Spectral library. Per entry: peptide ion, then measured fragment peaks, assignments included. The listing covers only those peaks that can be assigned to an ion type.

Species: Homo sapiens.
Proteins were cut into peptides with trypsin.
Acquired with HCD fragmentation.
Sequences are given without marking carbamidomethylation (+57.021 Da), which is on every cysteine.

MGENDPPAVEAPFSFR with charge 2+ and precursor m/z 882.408
> 141.102	1 (internal-PA-CO)
> 169.097	2 (internal-PA)
> 175.119	2 (y1)
> 187.071	5 (internal-GE)
> 189.069	4 (b2)
> 230.077	1 (internal-ND)
> 266.149	4 (internal-PPA)
> 301.114	6 (internal-GEN)
> 318.111	6 (b3)
> 365.218	4 (internal-PPAV)
> 409.219	2 (y3)
> 416.139	7 (internal-GEND)
> 432.152	7 (b4)
> 494.259	4 (internal-PPAVE)
> 529.168	3 (b5-H2O)
> 530.155	4 (b5-NH3)
> 547.181	18 (b5)
> 560.791	12 (y10 2+)
> 565.298	2 (internal-PPAVEA)
> 609.319	100 (y11 2+)
> 653.339	26 (y5)
> 724.377	21 (y6)
> 812.324	5 (b8)
> 853.418	25 (y7)
> 911.393	6 (b9)
> 952.489	17 (y8)
> 1023.529	10 (y9)
> 1120.579	41 (y10)
> 1199.616	1 (y11-H2O)
> 1200.602	1 (y11-NH3)
> 1217.631	66 (y11)
> 1332.646	2 (y12)
> 1446.708	2 (y13)
Confidence: firm

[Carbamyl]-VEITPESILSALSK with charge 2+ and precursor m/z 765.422
> 129.102	11 (y1-H2O)
> 143.081	45 (b1)
> 147.112	6 (y1)
> 173.128	2 (internal-SI-CO)
> 185.128	2 (internal-AL)
> 187.143	2 (internal-IT-CO)
> 197.128	5 (internal-IT-H2O)
> 199.107	7 (internal-TP)
> 201.123	7 (internal-SI)
> 215.139	21 (internal-IT)
> 227.102	10 (internal-PE)
> 234.145	8 (y2)
> 243.133	8 (internal-EI)
> 272.123	86 (b2)
> 296.124	5 (internal-PES-H2O)
> 314.133	6 (internal-PES)
> 326.170	19 (internal-EIT-H2O)
> 344.180	12 (internal-EIT)
> 347.229	5 (y3)
> 357.212	11 (a3)
> 385.206	31 (b3)
> 418.263	8 (y4)
> 427.218	6 (internal-PESI)
> 443.247	7 (internal-ESIL)
> 486.253	23 (b4)
> 505.297	17 (y5)
> 522.798	20 (y10 2+)
> 540.304	7 (internal-PESIL)
> 573.320	5 (y11 2+)
> 618.381	9 (y6)
> 731.466	2 (y7)
> 818.495	11 (y8)
> 947.534	6 (y9)
> 1026.572	4 (y10-H2O)
> 1044.589	100 (y10)
> 1145.638	40 (y11)
> 1258.729	8 (y12)
> 1387.752	2 (y13)
Confidence: firm

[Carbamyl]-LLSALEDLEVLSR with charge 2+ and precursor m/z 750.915
> 129.102	47 (a1)
> 157.096	67 (b1)
> 173.129	5 (internal-LS-CO)
> 175.119	30 (y1)
> 201.123	14 (internal-LS)
> 229.118	7 (internal-DL)
> 243.133	8 (internal-LE)
> 245.124	6 (y2-NH3)
> 254.149	17 (internal-LSA-H2O)
> 262.150	36 (y2)
> 270.180	59 (b2)
> 272.160	8 (internal-LSA)
> 339.201	76 (b3-H2O)
> 357.213	33 (b3)
> 375.233	23 (y3)
> 410.238	68 (b4-H2O)
> 428.250	24 (b4)
> 474.299	34 (y4)
> 603.343	40 (y5)
> 716.427	48 (y6)
> 831.453	66 (y7)
> 942.487	6 (y8-H2O)
> 960.498	98 (y8)
> 1073.576	100 (y9)
> 1144.609	46 (y10)
> 1231.643	68 (y11)
> 1344.730	5 (y12)
Confidence: firm

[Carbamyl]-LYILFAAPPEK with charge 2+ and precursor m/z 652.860
> 120.080	86 (imm. F)
> 129.102	26 (a1)
> 130.086	9 (y1-NH3)
> 136.075	43 (imm. Y)
> 147.112	16 (y1)
> 157.096	16 (b1)
> 258.143	6 (y2-H2O)
> 320.159	61 (b2)
> 373.207	17 (y3)
> 433.248	36 (b3)
> 452.248	13 (y4-H2O)
> 470.259	100 (y4)
> 541.297	17 (y5)
> 546.326	25 (b4)
> 612.332	10 (y6)
> 693.396	9 (b5)
> 759.398	30 (y7)
> 872.487	20 (y8)
> 985.563	10 (y9)
Confidence: good

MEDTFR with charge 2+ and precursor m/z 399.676
> 120.081	10 (imm. F)
> 158.092	6 (y1-NH3)
> 175.119	23 (y1)
> 221.129	5 (internal-TF-CO)
> 227.066	1 (internal-ED-H2O)
> 233.095	31 (a2)
> 245.076	2 (internal-ED)
> 249.123	2 (internal-TF)
> 261.090	10 (b2)
> 305.161	10 (y2-NH3)
> 322.187	9 (y2)
> 406.209	3 (y3-NH3)
> 423.235	56 (y3)
> 520.253	5 (y4-H2O)
> 521.235	6 (y4-NH3)
> 538.262	91 (y4)
> 649.293	19 (y5-H2O)
> 667.304	100 (y5)
Confidence: firm